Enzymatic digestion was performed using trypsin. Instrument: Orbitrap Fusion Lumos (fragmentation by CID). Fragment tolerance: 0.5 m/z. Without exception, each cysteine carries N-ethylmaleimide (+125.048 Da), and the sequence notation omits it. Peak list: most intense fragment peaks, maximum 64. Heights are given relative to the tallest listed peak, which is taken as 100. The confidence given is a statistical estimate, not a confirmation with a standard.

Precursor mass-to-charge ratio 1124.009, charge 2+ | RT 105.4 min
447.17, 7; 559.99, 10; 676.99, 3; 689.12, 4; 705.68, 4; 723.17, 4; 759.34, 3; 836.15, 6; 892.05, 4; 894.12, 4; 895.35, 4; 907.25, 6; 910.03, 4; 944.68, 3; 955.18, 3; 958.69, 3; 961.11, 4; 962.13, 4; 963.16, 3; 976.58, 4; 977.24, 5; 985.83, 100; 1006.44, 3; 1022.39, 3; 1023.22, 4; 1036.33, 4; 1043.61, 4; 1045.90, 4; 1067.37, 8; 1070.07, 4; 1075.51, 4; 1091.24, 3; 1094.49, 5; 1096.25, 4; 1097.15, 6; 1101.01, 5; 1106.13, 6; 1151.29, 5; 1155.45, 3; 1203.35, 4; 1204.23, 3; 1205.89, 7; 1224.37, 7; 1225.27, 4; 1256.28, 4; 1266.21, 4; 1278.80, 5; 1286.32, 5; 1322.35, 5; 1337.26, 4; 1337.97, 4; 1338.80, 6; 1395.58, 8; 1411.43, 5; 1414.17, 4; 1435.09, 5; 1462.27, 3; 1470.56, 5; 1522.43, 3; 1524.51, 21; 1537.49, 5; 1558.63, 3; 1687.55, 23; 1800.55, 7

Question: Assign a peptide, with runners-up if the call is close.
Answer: LYPSVYEEDDEAFEIWNK
Probability correct: 99%
Close rivals: none close

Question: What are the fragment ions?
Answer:
447.17	y3
559.99	y4 or b5
689.12	y5
723.17	b6
836.15	y6
907.25	y7
985.83	y16++
1036.33	y8
1067.37	y17++
1096.25	b9
1151.29	y9
1322.35	b11-H2O
1395.58	y11
1411.43	b12
1524.51	y12
1558.63	b13
1687.55	y13 or b14
1800.55	b15

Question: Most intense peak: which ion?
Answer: The peak at m/z 985.83 is y16++: the last 16 residues (PSVYEEDDEAFEIWNK), charge 2+.

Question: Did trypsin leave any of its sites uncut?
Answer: None present.

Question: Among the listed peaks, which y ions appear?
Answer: y3, y5, y6, y7, y8, y9, y11, y12, y16 and y17.